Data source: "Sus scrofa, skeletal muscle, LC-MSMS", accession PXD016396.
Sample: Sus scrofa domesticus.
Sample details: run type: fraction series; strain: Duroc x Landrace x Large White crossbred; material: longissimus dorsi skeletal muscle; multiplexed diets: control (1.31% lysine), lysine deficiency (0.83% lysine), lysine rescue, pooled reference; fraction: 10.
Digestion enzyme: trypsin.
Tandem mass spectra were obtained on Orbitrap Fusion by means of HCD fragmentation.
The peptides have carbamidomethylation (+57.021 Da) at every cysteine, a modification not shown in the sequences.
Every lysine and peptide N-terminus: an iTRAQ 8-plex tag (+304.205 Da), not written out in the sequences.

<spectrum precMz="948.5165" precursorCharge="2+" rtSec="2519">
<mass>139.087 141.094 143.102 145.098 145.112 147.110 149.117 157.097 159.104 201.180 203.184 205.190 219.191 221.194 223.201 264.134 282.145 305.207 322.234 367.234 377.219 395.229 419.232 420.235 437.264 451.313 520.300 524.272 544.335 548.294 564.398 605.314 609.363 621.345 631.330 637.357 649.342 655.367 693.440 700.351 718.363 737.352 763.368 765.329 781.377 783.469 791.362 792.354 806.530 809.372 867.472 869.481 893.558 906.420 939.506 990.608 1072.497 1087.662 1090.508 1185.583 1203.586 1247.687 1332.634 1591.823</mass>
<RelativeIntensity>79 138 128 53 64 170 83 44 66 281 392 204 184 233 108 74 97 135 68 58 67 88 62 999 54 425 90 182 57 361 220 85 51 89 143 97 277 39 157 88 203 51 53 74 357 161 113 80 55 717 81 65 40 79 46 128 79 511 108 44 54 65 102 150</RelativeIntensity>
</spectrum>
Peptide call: DQTCPPSIELK
Chance of being right: 99%
Theoretical neutral mass: 1895.0284 Da | Intensity explained: 60% | Bond coverage: 10 of 10 | Neutral mass: 1895.018 Da
Labelled peaks: int(PPS-H2O) (264.134); int(PPS) (282.145); int(PPSI) (395.229); b1 (420.235); y1 (451.313); a2 (520.300); int(PPSIE) (524.272); y7 2+ (544.335); b2 (548.294); y2 (564.398); a3 (621.345); b3-H2O (631.330); b3 (649.342); y3 (693.440); a4 (781.377); b4-H2O (791.362); b4-NH3 (792.354); y4 (806.530); b4 (809.372); y5 (893.558); b5 (906.420); precursor-H2O 2+ (939.506); y6 (990.608); b7-H2O (1072.497); y7 (1087.662); b7 (1090.508); b8-H2O (1185.583); b8 (1203.586); y8 (1247.687); b9 (1332.634)